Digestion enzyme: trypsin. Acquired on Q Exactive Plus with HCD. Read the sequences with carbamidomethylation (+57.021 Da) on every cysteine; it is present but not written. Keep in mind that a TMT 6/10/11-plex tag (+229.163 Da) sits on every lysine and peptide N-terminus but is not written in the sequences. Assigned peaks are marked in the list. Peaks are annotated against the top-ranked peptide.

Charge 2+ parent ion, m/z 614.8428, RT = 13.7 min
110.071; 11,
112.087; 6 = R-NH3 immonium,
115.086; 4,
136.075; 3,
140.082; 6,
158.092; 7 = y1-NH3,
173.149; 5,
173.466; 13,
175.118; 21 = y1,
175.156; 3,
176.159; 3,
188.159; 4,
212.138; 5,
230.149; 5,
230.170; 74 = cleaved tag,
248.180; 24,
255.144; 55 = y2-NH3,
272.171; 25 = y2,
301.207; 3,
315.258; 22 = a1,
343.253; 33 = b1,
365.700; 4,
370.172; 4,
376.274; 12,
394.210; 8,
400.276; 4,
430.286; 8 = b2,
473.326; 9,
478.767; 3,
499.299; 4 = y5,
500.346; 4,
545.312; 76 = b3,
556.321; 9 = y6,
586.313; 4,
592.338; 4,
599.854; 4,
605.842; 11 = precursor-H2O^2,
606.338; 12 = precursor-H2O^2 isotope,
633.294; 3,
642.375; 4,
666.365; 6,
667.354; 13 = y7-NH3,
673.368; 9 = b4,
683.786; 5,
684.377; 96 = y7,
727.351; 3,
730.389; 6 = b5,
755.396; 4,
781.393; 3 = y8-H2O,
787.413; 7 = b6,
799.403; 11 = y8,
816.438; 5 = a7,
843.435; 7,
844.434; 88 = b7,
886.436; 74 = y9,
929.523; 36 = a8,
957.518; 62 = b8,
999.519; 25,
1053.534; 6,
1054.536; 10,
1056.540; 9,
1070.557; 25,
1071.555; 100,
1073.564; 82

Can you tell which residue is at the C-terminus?
Arginine, R.

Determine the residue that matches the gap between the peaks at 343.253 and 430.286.
The separation is 87.033, consistent with serine (S) at residue mass 87.032.

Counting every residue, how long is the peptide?
The peptide has 10 residues.

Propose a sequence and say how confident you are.
* ISDQGGGIPR - 0.99